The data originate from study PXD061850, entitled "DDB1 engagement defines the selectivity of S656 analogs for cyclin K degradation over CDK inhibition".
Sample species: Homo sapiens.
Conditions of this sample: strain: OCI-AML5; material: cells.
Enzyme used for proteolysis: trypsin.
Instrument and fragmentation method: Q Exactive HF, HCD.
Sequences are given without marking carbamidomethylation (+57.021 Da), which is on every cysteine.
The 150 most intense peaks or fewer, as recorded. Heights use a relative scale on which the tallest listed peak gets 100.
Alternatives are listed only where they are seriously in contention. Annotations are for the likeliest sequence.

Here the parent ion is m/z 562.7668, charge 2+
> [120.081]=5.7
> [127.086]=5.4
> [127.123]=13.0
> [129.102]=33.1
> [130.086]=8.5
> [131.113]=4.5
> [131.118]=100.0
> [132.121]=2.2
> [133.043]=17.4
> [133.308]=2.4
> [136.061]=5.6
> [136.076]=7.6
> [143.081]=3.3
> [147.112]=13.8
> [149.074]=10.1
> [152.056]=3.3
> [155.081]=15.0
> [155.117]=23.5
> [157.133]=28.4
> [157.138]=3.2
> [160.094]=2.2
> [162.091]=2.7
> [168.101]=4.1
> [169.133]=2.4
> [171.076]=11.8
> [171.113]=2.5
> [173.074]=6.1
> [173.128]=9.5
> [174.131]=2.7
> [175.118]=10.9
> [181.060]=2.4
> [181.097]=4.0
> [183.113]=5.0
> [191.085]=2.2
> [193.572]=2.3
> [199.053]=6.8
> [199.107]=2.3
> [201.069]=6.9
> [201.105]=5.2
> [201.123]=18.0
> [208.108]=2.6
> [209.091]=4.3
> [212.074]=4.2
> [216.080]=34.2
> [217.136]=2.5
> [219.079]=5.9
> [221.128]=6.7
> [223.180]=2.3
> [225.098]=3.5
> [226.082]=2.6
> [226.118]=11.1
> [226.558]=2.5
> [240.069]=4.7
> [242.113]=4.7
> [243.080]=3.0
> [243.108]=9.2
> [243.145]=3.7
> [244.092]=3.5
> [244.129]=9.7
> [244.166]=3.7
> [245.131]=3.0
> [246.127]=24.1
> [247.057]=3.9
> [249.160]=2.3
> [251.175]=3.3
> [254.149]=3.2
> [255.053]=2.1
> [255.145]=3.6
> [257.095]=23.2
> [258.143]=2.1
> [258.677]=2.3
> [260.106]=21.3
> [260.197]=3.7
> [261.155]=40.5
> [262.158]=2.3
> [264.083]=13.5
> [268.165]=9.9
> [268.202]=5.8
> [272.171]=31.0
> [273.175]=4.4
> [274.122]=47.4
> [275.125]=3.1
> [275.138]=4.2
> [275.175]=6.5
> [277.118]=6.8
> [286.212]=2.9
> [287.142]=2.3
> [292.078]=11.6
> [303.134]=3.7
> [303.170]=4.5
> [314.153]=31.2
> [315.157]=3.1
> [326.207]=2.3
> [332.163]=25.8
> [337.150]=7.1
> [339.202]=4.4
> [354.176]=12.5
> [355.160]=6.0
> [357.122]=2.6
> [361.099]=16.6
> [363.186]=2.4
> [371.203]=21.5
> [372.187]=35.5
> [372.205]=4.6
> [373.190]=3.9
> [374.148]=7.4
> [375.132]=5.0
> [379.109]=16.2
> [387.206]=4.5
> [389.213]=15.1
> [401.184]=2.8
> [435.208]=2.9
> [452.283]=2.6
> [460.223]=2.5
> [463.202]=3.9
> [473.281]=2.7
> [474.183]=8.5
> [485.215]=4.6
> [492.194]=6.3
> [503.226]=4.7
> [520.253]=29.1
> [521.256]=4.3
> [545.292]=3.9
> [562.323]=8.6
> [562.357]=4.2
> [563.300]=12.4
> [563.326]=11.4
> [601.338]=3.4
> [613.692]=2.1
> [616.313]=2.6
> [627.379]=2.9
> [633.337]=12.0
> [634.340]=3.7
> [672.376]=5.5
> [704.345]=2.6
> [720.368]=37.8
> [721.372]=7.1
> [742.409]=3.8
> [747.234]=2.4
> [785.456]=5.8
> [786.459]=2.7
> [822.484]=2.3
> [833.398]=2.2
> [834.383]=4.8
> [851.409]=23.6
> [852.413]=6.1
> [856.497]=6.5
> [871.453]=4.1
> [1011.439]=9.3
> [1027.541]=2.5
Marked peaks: 147.112 = y1, 261.155 = y2, 389.213 = y3, 520.253 = y4, 633.337 = y5, 720.368 = y6, 851.409 = y7, 1011.439 = y8, 274.122 = b2, 492.194 = b4, 129.102 = y1-H2O, 130.086 = y1-NH3, 243.145 = y2-H2O, 244.129 = y2-NH3, 371.203 = y3-H2O, 372.187 = y3-NH3, 503.226 = y4-NH3, 616.313 = y5-NH3, 833.398 = y7-H2O, 834.383 = y7-NH3, 474.183 = b4-H2O, 246.127 = a2, 314.153 = internal-MSL-H2O, 332.163 = internal-MSL, 361.099 = internal-CMS-H2O, 373.190 = internal-LMQ, 374.148 = internal-MQN, 379.109 = internal-CMS, 460.223 = internal-SLMQ, 463.202 = internal-MSLM, 133.043 = imm. C(cam), 245.131 = y2-NH3 iso1, 262.158 = y2 iso1, 275.125 = b2 iso1, 315.157 = internal-MSL-H2O iso1, 372.205 = y3-H2O iso1, 521.256 = y4 iso1, 634.340 = y5 iso1, 721.372 = y6 iso1, 852.413 = y7 iso1
Plausible peptides:
1. LCMSLMQNK | confident, 99%
Modified residues: only the fixed ones
Chemical formula: C45H81N13O14S3
Calculated monoisotopic mass: 1123.5188 Da
Precursor error: +0.2 ppm
Bond coverage: 8 of 8
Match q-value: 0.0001
Species: Homo sapiens
Observed mass: 1123.519 Da